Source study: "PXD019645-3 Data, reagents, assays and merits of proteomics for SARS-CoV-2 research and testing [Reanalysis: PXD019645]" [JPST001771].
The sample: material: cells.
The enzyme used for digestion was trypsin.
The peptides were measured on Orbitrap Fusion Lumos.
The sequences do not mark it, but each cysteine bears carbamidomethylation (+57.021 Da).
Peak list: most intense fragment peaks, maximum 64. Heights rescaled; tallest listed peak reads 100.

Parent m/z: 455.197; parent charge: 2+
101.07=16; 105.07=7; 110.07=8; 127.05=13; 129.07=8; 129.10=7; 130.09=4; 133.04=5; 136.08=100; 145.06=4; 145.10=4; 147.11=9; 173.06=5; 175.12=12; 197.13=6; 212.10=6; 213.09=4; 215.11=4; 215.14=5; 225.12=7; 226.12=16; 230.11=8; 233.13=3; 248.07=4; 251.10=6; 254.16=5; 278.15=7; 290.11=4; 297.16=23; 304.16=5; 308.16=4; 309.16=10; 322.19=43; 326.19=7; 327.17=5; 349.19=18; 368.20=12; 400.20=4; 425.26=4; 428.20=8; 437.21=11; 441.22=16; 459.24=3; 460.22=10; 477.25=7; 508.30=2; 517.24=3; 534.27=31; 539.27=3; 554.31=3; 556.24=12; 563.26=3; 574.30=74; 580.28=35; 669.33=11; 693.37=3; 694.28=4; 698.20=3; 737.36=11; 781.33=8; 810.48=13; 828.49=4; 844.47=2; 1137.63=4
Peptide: GASCPDFR, probability 98%
PTMs: only the fixed ones; Elemental formula: C37H56N12O13S; Monoisotopic mass: 908.3811 Da; Explained intensity: 20%; Backbone bonds with an ion: 5 of 7; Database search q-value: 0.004; Measured neutral mass: 908.379 Da
Peak annotations:
- y2, 322.19
- y4, 534.27
- a2, 101.07
- y1, 175.12
- y3, 437.21
- y6, 781.33
- b2, 129.07
- immonium C(cam), 133.04
- y4-NH3, 517.24